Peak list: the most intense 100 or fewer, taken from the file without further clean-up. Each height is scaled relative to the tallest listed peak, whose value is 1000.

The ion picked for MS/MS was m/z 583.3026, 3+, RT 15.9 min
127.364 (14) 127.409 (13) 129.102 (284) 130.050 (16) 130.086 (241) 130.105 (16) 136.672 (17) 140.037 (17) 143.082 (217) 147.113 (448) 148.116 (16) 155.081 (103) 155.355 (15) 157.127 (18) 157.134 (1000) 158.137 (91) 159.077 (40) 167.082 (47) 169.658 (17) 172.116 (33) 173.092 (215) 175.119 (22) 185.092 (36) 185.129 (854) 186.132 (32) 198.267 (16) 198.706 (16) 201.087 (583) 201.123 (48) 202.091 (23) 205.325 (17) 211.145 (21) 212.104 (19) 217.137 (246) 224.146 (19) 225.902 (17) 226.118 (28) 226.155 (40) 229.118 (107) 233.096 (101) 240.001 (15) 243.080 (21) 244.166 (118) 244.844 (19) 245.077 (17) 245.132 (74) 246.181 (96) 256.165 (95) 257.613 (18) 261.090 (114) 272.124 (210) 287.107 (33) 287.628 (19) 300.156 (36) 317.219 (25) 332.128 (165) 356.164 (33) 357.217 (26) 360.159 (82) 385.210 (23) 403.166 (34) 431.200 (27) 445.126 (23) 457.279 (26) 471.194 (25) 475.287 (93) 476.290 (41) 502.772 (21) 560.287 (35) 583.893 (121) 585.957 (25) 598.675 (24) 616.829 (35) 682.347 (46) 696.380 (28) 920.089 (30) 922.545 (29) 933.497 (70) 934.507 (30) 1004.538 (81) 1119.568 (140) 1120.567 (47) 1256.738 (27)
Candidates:
- LAAEMLDASENKGTAVK: very strong, 99%
Chemical formula: C73H126N20O27S
Calculated mass: 1746.8822 Da
Bonds covered: 11 of 16
Organism: Vibrio anguillarum
Neutral mass: 1746.886 Da
Residues whose order the peaks leave open: L1-A2, S9-K12, G13-T14
Fragment assignments:
- y1 +K, 147.113
- y2 +V, 246.181
- y3 +A, 317.219
- y5 +GT, 475.287
- y9, 933.497
- y10 +A, 1004.538
- y10(2+), 502.772
- y11 +D, 1119.568
- y11(2+), 560.287
- y12(2+) +L, 616.829
- y13(2+) +M, 682.347
- b2 +LA, 185.129
- b3 +A, 256.165
- b4 +E, 385.210
- y1-H2O, 129.102
- y1-NH3, 130.086
- y4-NH3(2+), 201.123
- y5-H2O, 457.279
- a2, 157.134
- AA internal, 143.082
- TA-H2O internal, 155.081
- AS internal, 159.077
- TA internal, 173.092
- AE internal, 201.087
- ML-CO internal, 217.137
- LD internal, 229.118
- EM-CO internal, 233.096
- EM-H2O internal, 243.080
- ML internal, 245.132
- EM internal, 261.090
- AAE internal, 272.124
- LDA internal, 300.156
- AEM internal, 332.128
- MLD internal, 360.159
- AAEM internal, 403.166
- y1-H2O iso1, 130.105
- y1 iso1, 148.116
- a2 iso1, 158.137
- b2 iso1, 186.132
- AE internal iso1, 202.091
- y5 iso1, 476.290
- y9 iso1, 934.507
- y11 iso1, 1120.567

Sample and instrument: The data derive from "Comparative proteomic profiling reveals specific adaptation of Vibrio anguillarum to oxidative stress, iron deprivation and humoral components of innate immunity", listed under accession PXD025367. Sample organism: Vibrio anguillarum. Peptides were generated by digestion with trypsin. MS/MS on Q Exactive, fragmentation by HCD.